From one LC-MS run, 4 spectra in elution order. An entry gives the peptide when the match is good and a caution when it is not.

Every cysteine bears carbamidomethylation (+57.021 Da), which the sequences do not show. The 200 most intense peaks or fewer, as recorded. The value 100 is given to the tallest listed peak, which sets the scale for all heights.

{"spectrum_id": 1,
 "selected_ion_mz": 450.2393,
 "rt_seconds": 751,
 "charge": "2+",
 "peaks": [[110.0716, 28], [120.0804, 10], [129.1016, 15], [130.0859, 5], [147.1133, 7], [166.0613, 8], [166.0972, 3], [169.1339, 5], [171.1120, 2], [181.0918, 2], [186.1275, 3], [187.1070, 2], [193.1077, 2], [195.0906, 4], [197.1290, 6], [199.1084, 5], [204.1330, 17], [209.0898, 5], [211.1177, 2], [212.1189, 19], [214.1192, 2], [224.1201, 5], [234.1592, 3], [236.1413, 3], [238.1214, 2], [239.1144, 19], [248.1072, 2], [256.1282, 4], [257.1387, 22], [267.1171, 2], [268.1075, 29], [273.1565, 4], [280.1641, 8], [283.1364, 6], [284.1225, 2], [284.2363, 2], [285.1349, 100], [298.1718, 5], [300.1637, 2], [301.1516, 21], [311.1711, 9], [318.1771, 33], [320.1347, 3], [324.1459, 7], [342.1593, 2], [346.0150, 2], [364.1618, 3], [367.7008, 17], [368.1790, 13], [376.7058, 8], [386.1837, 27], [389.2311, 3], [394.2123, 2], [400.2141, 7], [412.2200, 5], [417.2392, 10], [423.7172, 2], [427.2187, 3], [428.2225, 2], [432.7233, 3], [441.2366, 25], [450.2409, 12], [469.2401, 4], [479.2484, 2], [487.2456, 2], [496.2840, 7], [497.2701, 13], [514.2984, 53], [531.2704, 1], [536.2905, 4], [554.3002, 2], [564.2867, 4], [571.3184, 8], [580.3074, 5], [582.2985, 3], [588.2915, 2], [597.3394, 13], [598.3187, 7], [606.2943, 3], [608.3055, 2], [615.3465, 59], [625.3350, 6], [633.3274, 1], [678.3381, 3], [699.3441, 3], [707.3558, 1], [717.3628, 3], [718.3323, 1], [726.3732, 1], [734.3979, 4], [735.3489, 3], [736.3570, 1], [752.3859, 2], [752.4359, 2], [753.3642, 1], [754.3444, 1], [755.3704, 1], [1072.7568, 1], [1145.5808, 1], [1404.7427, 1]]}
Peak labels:
m/z 110.0716: Imm-H
m/z 120.0804: Imm-F
m/z 129.1016: y1-H2O
m/z 130.0859: y1-NH3
m/z 147.1133: y1
m/z 169.1339: int PV-CO
m/z 171.1120: int TP-CO
m/z 187.1070: y2-NH3
m/z 197.1290: int PV
m/z 199.1084: int TP
m/z 204.1330: y2
m/z 211.1177: int HT-CO
m/z 214.1192: int VN
m/z 239.1144: int HT
m/z 257.1387: a2
m/z 285.1349: b2
m/z 301.1516: y3-NH3
m/z 311.1711: int PVN
m/z 318.1771: y3
m/z 367.7008: y7-H2O++
m/z 368.1790: b3-H2O
m/z 376.7058: y7++
m/z 386.1837: b3
m/z 400.2141: y4-NH3
m/z 412.2200: int TPVN
m/z 417.2392: y4
m/z 441.2366: p-H2O++
m/z 450.2409: p++
m/z 497.2701: y5-NH3
m/z 514.2984: y5
m/z 564.2867: b5-H2O
m/z 582.2985: b5
m/z 597.3394: y6-H2O
m/z 598.3187: y6-NH3
m/z 615.3465: y6
m/z 678.3381: b6-H2O
m/z 734.3979: y7-H2O
m/z 735.3489: b7-H2O
m/z 736.3570: b7-H2O M+1
m/z 753.3642: b7
Possible identities:
* FHTPVNGK 99%
Modified residues: none
Calculated mass: 898.4661 Da
Precursor mass error: -2.3 ppm
Bonds covered: 7 of 7
Residues whose order the peaks leave open: none

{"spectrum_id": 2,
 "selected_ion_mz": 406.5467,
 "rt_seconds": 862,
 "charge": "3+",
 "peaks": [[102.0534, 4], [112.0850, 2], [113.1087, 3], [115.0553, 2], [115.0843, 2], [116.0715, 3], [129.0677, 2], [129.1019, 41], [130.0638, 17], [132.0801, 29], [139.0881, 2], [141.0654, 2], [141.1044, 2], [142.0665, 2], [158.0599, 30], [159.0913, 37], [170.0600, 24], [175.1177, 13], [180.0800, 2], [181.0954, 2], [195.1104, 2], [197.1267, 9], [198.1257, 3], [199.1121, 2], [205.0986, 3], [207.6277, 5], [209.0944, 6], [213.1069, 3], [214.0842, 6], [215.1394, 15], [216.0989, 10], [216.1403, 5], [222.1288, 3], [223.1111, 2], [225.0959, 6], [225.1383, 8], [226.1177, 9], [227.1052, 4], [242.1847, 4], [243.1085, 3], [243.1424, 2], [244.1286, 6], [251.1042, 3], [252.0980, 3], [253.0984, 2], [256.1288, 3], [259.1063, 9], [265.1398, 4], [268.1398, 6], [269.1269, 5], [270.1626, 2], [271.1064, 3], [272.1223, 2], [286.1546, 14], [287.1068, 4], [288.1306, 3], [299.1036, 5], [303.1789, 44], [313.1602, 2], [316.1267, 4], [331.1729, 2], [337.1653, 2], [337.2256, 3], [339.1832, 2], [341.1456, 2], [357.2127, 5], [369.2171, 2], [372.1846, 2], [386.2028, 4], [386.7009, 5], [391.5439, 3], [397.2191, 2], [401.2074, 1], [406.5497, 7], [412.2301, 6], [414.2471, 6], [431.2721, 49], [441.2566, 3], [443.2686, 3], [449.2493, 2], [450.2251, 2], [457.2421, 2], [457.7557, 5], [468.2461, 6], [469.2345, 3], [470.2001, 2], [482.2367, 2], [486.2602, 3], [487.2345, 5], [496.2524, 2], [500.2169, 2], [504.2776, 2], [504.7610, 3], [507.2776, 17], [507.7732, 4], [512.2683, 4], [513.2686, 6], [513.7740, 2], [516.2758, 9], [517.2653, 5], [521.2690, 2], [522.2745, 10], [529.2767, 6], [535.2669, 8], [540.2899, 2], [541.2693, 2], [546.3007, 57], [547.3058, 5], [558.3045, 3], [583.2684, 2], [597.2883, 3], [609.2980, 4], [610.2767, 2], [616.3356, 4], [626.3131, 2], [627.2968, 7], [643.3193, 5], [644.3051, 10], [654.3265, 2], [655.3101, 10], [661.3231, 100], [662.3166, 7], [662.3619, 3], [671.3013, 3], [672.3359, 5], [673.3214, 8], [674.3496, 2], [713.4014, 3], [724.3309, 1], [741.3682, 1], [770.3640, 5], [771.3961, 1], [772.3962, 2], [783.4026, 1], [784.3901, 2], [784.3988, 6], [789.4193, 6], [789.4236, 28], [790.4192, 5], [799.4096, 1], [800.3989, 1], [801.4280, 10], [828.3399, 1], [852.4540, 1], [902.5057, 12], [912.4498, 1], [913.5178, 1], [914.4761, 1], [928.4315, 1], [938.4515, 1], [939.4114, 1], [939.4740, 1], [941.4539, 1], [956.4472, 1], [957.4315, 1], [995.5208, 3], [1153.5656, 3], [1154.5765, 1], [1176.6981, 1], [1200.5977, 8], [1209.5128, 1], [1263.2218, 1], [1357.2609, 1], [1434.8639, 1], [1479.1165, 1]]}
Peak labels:
m/z 102.0534: Imm-E
m/z 159.0913: Imm-W
m/z 175.1177: y1
m/z 207.6277: y3-NH3++
m/z 242.1847: int LK
m/z 244.1286: int KD
m/z 265.1398: y4-NH3++
m/z 286.1546: y2-NH3
m/z 288.1306: a2
m/z 303.1789: y2
m/z 316.1267: b2
m/z 357.2127: int LKD
m/z 372.1846: int DKQ
m/z 386.2028: y6-H2O++
m/z 386.7009: y6-NH3++
m/z 406.5497: p+++
m/z 414.2471: y3-NH3
m/z 431.2721: y3
m/z 507.2776: y8-H2O++
m/z 516.2758: y8++
m/z 529.2767: y4-NH3
m/z 540.2899: b4-NH3
m/z 546.3007: y4
m/z 547.3058: y4 M+1
m/z 643.3193: y5-H2O
m/z 644.3051: y5-NH3
m/z 654.3265: b5-H2O
m/z 655.3101: b5-NH3
m/z 661.3231: y5
m/z 672.3359: b5
m/z 771.3961: y6-H2O
m/z 772.3962: y6-NH3
m/z 789.4193: y6
m/z 790.4192: y6 M+1
m/z 902.5057: y7
Possible identities:
* WELKDDKQR 99%
Modified residues: none
Calculated mass: 1216.6200 Da
Precursor mass error: -1.4 ppm
Bonds covered: 8 of 8
Source protein: NPC intracellular cholesterol transporter 2 (NPC2, A0A5F9DW63)
Residues whose order the peaks leave open: none

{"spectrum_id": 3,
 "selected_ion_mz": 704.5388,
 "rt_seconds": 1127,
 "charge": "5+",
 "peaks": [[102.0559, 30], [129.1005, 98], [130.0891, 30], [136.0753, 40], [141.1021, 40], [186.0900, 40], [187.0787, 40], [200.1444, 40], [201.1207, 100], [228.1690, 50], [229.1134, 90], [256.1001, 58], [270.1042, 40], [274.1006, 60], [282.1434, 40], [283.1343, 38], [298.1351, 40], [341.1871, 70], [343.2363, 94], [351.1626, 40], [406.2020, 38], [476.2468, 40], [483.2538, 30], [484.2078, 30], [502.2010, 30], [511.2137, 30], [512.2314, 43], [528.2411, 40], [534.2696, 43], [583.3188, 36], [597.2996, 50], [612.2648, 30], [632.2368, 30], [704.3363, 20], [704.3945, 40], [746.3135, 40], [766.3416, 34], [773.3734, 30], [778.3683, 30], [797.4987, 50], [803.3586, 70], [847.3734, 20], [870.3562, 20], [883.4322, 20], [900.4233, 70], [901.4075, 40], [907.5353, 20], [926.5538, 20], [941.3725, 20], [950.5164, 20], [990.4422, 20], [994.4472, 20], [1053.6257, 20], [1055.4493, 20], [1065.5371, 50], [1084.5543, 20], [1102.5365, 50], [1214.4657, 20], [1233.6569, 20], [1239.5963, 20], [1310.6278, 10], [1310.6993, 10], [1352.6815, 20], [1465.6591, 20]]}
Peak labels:
m/z 102.0559: Imm-E
m/z 228.1690: a3
m/z 341.1871: b7-NH3++
m/z 406.2020: y4
m/z 534.2696: y5
m/z 803.3586: y8
m/z 900.4233: y9
m/z 1102.5365: b11
m/z 1239.5963: b12
m/z 1352.6815: b13
Possible identities:
* IAAKGQETSTDHLPAKEQEPSEAEAPGPDQGSSR 60%

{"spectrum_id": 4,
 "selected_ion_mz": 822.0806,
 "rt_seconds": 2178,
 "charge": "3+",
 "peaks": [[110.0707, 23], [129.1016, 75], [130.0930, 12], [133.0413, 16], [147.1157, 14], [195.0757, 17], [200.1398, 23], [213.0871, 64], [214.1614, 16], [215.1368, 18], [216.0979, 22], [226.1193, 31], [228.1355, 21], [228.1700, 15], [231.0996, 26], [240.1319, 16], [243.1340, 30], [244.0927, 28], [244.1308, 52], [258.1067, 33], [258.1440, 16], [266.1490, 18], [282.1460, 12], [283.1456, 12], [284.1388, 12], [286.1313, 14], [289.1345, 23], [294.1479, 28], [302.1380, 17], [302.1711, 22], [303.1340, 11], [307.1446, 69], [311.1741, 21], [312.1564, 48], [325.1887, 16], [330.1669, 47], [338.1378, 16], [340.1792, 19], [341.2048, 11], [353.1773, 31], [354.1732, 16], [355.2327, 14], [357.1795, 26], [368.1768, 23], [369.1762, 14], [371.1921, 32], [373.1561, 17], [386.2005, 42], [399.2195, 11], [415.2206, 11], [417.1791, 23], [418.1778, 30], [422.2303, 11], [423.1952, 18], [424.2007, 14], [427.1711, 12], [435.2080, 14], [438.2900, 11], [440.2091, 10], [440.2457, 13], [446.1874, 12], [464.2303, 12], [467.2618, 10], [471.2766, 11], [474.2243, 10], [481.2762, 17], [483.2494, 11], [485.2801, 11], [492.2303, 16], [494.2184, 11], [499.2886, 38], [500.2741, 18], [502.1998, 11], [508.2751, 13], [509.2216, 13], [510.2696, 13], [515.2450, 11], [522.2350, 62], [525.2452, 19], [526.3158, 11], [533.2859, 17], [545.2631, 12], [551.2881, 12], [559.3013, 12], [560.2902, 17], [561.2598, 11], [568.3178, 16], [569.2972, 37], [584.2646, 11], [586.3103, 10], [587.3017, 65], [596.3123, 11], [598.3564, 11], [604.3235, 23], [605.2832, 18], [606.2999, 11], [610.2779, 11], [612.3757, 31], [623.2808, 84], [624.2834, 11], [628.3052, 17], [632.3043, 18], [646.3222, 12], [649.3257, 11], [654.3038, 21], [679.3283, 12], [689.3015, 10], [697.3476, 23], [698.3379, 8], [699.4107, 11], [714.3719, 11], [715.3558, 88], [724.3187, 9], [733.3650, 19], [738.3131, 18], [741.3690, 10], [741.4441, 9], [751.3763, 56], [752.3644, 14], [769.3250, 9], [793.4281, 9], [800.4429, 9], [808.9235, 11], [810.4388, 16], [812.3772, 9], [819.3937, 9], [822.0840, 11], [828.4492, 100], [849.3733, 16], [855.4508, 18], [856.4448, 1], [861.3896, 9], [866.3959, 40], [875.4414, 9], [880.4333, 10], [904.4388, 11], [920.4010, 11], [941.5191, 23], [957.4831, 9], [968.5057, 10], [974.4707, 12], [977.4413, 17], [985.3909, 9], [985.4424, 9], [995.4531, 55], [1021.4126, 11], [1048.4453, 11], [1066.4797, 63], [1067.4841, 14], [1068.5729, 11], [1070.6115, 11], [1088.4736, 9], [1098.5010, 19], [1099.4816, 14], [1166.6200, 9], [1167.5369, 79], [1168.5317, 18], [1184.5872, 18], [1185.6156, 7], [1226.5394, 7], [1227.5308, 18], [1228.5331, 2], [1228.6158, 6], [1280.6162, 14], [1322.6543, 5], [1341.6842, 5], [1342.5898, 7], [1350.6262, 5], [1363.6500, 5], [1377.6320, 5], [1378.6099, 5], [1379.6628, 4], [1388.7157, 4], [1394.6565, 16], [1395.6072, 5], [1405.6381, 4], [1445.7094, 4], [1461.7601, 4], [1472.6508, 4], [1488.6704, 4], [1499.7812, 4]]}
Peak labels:
m/z 129.1016: y1-H2O
m/z 147.1157: y1
m/z 200.1398: int NL-CO
m/z 213.0871: b2-H2O
m/z 216.0979: int SQ
m/z 228.1355: int NL
m/z 228.1700: int VK
m/z 231.0996: b2
m/z 243.1340: int IE
m/z 244.0927: int EN
m/z 244.1308: int DK
m/z 258.1067: int EQ
m/z 258.1440: int KE
m/z 289.1345: y2-H2O
m/z 302.1711: a3
m/z 303.1340: y5-H2O++
m/z 307.1446: y2
m/z 312.1564: b3-H2O
m/z 330.1669: b3
m/z 355.2327: int QLI
m/z 357.1795: int IEN
m/z 371.1921: int EQL
m/z 415.2206: int LTAE
m/z 418.1778: y3-NH3
m/z 435.2080: y3
m/z 440.2457: b4-H2O
m/z 471.2766: b8++
m/z 499.2886: int KEQL
m/z 522.2350: y4
m/z 569.2972: b5-H2O
m/z 584.2646: y10++
m/z 587.3017: b5
m/z 605.2832: y5-H2O
m/z 623.2808: y5
m/z 624.2834: y5 M+1
m/z 632.3043: y11-NH3++
m/z 697.3476: b6-H2O
m/z 698.3379: b6-NH3
m/z 715.3558: b6
m/z 733.3650: y6-H2O
m/z 751.3763: y6
m/z 810.4388: b7-H2O
m/z 822.0840: p+++
m/z 828.4492: b7
m/z 849.3733: y7-NH3
m/z 866.3959: y7
m/z 875.4414: y15++
m/z 941.5191: b8
m/z 977.4413: y8-H2O
m/z 995.4531: y8
m/z 1066.4797: y9
m/z 1067.4841: y9 M+1
m/z 1166.6200: b10-H2O
m/z 1167.5369: y10
m/z 1168.5317: y10 M+1
m/z 1280.6162: y11
m/z 1377.6320: y12-NH3
m/z 1394.6565: y12
Possible identities:
* (+42.01)-STVKEQLIENLTAEDKTSQCK 99%
Modified residues: acetylation on the N-terminus
Calculated mass: 2463.2163 Da
Precursor mass error: +1.5 ppm
Bonds covered: 18 of 20
Source protein: L-lactate dehydrogenase (LDHC, G1TIS1)
Residues whose order the peaks leave open: S1-T2, K4-E5

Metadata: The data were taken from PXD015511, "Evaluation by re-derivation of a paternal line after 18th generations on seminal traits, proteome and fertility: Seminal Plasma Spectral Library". Species: Oryctolagus cuniculus. Sample details: strain: paternal line R; material: seminal plasma; extract: 1D SDS-PAGE gel slices, in-gel trypsin digest. Digestion enzyme: trypsin. Instrument | TripleTOF 5600.